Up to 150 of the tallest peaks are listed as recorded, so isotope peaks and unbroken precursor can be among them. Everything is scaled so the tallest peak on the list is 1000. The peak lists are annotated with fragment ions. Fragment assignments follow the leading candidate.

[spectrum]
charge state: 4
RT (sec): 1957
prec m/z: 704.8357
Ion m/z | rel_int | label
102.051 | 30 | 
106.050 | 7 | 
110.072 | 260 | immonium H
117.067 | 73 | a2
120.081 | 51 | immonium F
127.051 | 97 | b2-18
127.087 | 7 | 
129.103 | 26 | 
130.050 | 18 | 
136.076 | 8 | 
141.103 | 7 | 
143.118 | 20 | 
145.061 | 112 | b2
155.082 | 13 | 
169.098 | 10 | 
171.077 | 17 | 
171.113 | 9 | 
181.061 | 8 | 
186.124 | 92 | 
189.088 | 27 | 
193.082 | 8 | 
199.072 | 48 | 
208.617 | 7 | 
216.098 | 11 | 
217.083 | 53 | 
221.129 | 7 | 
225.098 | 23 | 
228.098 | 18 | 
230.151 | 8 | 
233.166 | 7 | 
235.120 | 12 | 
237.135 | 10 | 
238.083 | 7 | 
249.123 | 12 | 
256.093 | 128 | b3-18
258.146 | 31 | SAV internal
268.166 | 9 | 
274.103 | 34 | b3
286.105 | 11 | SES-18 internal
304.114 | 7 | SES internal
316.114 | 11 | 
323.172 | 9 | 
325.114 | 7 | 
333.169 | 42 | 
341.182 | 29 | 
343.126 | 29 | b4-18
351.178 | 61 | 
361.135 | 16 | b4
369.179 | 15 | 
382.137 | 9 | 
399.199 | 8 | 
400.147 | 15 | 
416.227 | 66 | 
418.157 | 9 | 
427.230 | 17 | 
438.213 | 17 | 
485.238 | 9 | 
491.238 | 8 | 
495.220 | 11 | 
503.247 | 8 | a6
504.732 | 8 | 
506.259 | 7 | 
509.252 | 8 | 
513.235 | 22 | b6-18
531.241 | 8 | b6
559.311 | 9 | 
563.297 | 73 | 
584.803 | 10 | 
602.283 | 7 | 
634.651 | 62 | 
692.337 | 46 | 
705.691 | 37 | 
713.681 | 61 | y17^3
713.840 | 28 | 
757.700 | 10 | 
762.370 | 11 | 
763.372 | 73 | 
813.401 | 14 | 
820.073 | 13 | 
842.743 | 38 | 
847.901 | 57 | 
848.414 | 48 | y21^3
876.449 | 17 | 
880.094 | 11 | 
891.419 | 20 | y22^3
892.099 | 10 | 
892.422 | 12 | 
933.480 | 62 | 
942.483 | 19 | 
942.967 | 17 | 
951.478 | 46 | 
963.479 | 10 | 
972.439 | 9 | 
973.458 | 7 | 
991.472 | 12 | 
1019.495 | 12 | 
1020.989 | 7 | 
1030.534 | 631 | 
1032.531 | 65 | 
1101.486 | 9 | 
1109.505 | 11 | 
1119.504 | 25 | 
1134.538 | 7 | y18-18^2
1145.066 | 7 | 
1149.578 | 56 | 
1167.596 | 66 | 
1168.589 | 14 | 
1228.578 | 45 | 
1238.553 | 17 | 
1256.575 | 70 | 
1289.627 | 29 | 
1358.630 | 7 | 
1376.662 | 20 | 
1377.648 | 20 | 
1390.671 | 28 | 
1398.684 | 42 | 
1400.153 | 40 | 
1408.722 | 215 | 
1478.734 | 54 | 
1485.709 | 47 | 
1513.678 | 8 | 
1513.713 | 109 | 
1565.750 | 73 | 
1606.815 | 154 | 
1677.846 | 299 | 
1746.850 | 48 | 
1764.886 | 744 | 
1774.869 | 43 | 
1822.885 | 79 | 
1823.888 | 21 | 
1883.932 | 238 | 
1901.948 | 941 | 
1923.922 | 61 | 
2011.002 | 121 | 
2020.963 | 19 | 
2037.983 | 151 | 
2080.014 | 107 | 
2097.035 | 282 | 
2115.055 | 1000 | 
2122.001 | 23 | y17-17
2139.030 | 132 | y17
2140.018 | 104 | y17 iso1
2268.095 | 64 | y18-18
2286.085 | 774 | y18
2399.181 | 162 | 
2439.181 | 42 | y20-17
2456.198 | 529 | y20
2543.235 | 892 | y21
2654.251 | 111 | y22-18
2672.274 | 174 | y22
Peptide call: GSESAVFHGFFSM[Oxidation]PEMRC[Carbamidomethyl]QKLELL [speculative]; GSESAVFHGFFSMPEM[Oxidation]RC[Carbamidomethyl]QKLELL [speculative]
These differ only in where the modification sits.
Measured neutral mass: 2815.314 Da

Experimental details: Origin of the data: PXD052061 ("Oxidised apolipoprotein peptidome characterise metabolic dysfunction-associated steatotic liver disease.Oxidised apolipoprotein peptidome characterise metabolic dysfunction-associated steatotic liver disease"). In terms of species, the sample is from Homo sapiens. Sample details: material: serum. Sample preparation did not include digestion with a protease. The mass spectrometer used for acquisition was Q Exactive.